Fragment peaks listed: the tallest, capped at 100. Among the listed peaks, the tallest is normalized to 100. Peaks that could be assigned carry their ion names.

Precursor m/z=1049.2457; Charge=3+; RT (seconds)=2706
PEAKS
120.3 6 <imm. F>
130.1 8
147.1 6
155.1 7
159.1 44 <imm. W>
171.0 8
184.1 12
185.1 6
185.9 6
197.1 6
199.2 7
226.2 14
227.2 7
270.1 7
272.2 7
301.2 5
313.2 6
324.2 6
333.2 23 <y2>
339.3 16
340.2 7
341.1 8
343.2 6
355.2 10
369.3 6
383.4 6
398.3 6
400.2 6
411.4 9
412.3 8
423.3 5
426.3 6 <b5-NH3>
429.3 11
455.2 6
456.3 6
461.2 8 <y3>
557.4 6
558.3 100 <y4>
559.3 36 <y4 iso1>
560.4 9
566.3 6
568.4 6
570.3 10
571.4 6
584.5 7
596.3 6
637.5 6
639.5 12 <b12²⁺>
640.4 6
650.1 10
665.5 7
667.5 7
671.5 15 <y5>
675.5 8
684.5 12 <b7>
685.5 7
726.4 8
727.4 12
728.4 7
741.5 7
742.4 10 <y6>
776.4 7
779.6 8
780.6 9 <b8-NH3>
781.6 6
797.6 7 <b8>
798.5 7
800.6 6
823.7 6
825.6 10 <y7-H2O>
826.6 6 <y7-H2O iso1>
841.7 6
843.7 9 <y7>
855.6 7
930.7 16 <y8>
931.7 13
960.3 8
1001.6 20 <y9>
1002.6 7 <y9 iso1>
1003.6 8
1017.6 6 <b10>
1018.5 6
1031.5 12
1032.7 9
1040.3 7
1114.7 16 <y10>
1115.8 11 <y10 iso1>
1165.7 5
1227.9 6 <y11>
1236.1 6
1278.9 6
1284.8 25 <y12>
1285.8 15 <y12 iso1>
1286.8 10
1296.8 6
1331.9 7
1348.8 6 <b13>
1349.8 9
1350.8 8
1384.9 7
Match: ANSGLQLLGYFLALGGWVGIIASTALPQWK picked at isotope +1
Estimated probability: 0.65
Close rivals: AN(+0.98)SGLQLLGYFLALGGWVGIIASTALPQWK, 0.15
From protein: Claudin-19 (Cldn19, Q9ET38)
Location: 2-31

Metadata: The origin of the sample is Mus musculus. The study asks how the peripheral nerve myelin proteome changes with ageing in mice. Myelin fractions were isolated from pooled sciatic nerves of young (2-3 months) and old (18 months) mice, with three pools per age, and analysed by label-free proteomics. Experimental condition: strain: C57BL/6J; material: sciatic nerve myelin fraction (pooled nerves); extract: myelin isolated by sucrose gradient ultracentrifugation. The protease used was trypsin. MS2 spectra: HCD, acquired on Orbitrap Fusion Lumos. MS2 resolution: low (0.5 m/z tolerance).